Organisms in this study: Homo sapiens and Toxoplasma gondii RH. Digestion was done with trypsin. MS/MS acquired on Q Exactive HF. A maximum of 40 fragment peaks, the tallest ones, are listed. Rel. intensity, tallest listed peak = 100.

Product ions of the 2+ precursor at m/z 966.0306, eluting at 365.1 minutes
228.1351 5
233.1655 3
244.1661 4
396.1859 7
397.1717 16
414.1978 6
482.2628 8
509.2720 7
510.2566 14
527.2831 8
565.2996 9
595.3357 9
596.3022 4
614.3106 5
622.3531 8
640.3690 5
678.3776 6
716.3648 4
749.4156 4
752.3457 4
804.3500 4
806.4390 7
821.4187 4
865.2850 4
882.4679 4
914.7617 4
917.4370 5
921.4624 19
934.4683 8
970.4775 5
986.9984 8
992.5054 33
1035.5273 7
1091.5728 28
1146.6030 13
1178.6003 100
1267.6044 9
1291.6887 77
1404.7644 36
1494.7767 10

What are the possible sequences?
QVADLLISVADQLSSFPK
Estimated confidence: very strong

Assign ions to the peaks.
y2 244.17, y5 565.30, y6 678.38, y7 806.44, y8 921.46, y9 992.51, y10 1091.57, y11 1178.60, y12 1291.69, y13 1404.76, b2 228.14, b4 414.20, b5 527.28, b6 640.37, b4-H2O 396.19, b4-NH3 397.17, b5-H2O 509.27, b5-NH3 510.26, b6-H2O 622.35

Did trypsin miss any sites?
No site was missed.

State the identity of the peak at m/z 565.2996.
It is y5 at m/z 565.2996: the last 5 residues (SSFPK), charge 1+.